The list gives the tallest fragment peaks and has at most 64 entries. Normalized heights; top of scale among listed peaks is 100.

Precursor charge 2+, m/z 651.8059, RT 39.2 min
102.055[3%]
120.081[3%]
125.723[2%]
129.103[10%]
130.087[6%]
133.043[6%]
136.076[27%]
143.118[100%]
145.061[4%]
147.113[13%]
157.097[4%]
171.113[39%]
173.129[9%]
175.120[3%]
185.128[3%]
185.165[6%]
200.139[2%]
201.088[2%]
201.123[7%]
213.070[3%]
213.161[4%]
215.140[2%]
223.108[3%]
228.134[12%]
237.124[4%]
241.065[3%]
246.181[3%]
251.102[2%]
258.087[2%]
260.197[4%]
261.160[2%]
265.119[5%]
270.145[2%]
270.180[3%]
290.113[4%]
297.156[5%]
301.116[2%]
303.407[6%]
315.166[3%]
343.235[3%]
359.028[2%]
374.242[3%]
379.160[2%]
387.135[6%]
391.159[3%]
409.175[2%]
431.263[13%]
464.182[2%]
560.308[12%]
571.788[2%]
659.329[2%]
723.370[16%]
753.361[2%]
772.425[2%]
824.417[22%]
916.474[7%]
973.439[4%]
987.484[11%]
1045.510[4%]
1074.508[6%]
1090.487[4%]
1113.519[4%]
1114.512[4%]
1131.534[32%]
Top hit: C(cam)PEGSIDNSPVK
Assignment confidence: 0.90
Mods: carbamidomethylation on C1
Chemical formula: C53H87N15O21S
Calculated monoisotopic mass: 1301.5922 Da
Mass error: +3.9 ppm
Intensity explained: 14%
Backbone bonds with an ion: 8 of 11
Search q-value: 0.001
Peptide ends: one end was not made by the enzyme
Interpreted peaks:
102.055[3%] imm(E)
120.081[3%] ?
125.723[2%] ?
129.103[10%] y1-H2O
130.087[6%] y1-NH3
133.043[6%] a1
136.076[27%] ?
143.118[100%] ?
145.061[4%] ?
147.113[13%] y1
157.097[4%] ?
171.113[39%] ?
173.129[9%] ?
175.120[3%] ?
185.128[3%] ?
185.165[6%] ?
200.139[2%] ?
201.088[2%] ?
201.123[7%] ?
213.070[3%] ?
213.161[4%] ?
215.140[2%] ?
223.108[3%] ?
228.134[12%] ?
237.124[4%] ?
241.065[3%] ?
246.181[3%] y2
251.102[2%] ?
258.087[2%] b2
260.197[4%] ?
261.160[2%] ?
265.119[5%] ?
270.145[2%] ?
270.180[3%] ?
290.113[4%] ?
297.156[5%] ?
301.116[2%] ?
303.407[6%] ?
315.166[3%] ?
343.235[3%] y3
359.028[2%] ?
374.242[3%] ?
379.160[2%] ?
387.135[6%] b3
391.159[3%] ?
409.175[2%] ?
431.263[13%] ?
464.182[2%] ?
560.308[12%] ?
571.788[2%] y11^2
659.329[2%] y6
723.370[16%] ?
753.361[2%] ?
772.425[2%] y7
824.417[22%] ?
916.474[7%] y9
973.439[4%] ?
987.484[11%] ?
1045.510[4%] y10
1074.508[6%] ?
1090.487[4%] ?
1113.519[4%] ?
1114.512[4%] ?
1131.534[32%] ?

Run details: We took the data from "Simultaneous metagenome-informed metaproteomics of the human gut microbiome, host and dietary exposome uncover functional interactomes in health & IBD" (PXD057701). Organisms in this study: Homo sapiens and Mus musculus. Stool lysed in 5% SDS, S-trap tryptic digestion, Oasis HLB cleanup; nanoUPLC HSS T3 C18, 155 min gradient; Q Exactive HF-X data-dependent Top10 label-free acquisition. Peptides were generated by digestion with trypsin. Fragmentation mode: HCD.